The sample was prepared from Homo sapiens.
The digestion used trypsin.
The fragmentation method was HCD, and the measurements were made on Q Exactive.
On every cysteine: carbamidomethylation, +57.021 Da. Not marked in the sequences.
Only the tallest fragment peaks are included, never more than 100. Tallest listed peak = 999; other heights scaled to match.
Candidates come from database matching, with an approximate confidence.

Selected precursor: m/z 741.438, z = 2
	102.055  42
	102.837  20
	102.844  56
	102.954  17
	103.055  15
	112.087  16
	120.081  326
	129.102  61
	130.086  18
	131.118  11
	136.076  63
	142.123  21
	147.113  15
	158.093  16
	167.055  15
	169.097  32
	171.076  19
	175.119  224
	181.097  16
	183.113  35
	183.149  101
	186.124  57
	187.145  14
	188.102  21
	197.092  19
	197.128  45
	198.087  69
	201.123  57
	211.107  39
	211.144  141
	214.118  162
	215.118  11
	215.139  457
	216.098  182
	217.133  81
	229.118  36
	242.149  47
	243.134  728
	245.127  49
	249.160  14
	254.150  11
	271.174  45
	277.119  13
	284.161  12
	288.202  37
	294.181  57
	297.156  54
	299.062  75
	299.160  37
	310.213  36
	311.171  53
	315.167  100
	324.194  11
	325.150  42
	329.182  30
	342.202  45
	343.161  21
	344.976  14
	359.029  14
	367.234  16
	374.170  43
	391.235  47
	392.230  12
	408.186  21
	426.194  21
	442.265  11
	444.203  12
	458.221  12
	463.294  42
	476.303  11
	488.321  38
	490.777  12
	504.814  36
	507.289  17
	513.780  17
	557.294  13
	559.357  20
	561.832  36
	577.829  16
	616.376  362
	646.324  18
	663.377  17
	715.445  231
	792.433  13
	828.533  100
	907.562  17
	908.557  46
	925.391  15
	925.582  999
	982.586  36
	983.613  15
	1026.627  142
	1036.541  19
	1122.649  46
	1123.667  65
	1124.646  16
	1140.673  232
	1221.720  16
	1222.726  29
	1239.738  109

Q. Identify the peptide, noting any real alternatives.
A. LQ[Deamidated]VNTPLVGASLLR
Estimated probability: 98%

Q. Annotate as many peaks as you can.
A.
y1 175.119
y2 288.202
y4 488.321
y5 559.357
y6 616.376
y7 715.445
y8 828.533
y9 925.582
y9 2+ 463.294
y10 1026.627
y11 1140.673
y12 1239.738
b2 243.134
b3 342.202
b5 557.294
y1-NH3 158.093
y2-NH3 271.174
y9-NH3 908.557
y10-H2O 2+ 504.814
y11-H2O 2+ 561.832
y12-H2O 1221.720
y12-NH3 1222.726
b3-H2O 324.194
a2 215.139
internal SL-H2O 183.113
internal PL-CO 183.149
internal VN-CO 186.124
internal NT-CO 188.102
internal NT-H2O 198.087
internal SL 201.123
internal PL 211.144
internal VN 214.118
internal NT 216.098
internal Q[Deamidated]V 229.118
internal VNT-H2O 297.156
internal PLV 310.213
internal VNT 315.167
internal GASL 329.182
internal Q[Deamidated]VN 343.161
internal PLVG 367.234
immonium R-NH3 112.087